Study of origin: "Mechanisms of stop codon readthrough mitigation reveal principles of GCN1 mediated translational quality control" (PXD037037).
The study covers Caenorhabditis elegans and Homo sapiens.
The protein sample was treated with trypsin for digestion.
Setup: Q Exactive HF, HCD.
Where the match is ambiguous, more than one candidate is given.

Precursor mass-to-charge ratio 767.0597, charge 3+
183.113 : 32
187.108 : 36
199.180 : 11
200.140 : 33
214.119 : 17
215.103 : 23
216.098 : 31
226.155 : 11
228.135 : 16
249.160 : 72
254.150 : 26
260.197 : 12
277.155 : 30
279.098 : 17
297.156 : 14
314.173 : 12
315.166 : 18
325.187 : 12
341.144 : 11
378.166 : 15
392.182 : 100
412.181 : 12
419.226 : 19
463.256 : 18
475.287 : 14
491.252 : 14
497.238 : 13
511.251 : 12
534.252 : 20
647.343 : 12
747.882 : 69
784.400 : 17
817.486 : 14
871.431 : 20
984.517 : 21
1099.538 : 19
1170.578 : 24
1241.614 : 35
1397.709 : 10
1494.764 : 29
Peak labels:
- internal DV-CO, 187.108
- y2-H2O+, 200.140
- internal VN, 214.119
- internal DV, 215.103
- internal NT, 216.098
- internal GVA, 228.135
- a2+, 249.160
- internal PGV, 254.150
- b2+, 277.155
- internal YD, 279.098
- internal DVV, 314.173
- y3-NH3+, 315.166
- internal PGVA, 325.187
- internal YDV, 378.166
- b3+, 392.182
- y4+, 419.226
- a4+, 463.256
- b4+, 491.252
- internal PGVAAD, 511.251
- y5+, 534.252
- y6+, 647.343
- y15++, 747.882
- y7+, 784.400
- y8+, 871.431
- y9+, 984.517
- y10+, 1099.538
- y11+, 1170.578
- y12+, 1241.614
- y14+, 1397.709
- y15+, 1494.764
Interpretation: LYDVVNTPGVAADLSHIDSNAK
Probability: 0.99
Elemental formula: C100H159N27O35 | Calculated monoisotopic mass: 2298.1492 Da | Bond coverage: 14 of 21 | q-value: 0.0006 | From protein: Malate dehydrogenase, mitochondrial (mdh-2, O02640) | Residues: 59-80 | Organism: Caenorhabditis elegans | Precursor neutral mass: 2298.157 Da | Residues the ladder does not order: L1-Y2, V5-T7, G9-V10, S19-K22